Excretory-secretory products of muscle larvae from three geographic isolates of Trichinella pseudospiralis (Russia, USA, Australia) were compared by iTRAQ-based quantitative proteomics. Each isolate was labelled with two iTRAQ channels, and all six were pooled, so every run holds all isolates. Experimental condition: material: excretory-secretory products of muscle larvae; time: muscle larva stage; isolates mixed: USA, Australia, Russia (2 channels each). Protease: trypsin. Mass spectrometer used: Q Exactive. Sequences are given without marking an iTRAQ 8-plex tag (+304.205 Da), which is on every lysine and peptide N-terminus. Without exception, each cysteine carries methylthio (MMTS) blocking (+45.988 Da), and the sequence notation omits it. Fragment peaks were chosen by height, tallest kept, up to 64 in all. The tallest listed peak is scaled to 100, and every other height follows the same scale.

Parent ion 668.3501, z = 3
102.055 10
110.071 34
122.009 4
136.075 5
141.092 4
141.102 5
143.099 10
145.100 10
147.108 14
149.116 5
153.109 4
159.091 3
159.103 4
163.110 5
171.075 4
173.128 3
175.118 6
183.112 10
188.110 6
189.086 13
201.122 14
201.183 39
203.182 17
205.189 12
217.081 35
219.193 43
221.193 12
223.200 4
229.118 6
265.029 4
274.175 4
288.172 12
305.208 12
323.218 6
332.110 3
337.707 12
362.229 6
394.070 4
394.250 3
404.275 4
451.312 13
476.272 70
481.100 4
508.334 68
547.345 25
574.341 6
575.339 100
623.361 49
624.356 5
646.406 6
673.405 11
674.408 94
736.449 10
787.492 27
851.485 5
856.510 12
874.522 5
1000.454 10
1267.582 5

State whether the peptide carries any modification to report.
No modification to report.

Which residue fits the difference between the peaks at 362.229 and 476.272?
The spacing comes out at 114.043. That corresponds to asparagine (N), residue mass 114.043.

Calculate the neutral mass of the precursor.
2002.028 Da, which is the difference m/z − 1.00728 multiplied by 3.

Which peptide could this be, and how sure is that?
1. GNVVISECDLDGK, 99%

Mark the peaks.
[(575.339, "b3"), (674.408, "b4"), (476.272, "b2"), (508.334, "y2"), (623.361, "y3"), (217.081, "internal SE"), (787.492, "b5"), (547.345, "a3"), (201.122, "internal IS"), (189.086, "internal SE-28"), (451.312, "y1"), (305.208, "intact tag"), (856.510, "b6-18"), (736.449, "y4"), (102.055, "Imm-E"), (183.112, "internal IS-18"), (1000.454, "y6"), (362.229, "b1"), (229.118, "internal DL"), (874.522, "b6"), (1267.582, "b9"), (481.100, "internal SECD"), (265.029, "internal CD"), (394.070, "internal ECD"), (173.128, "internal IS-28")]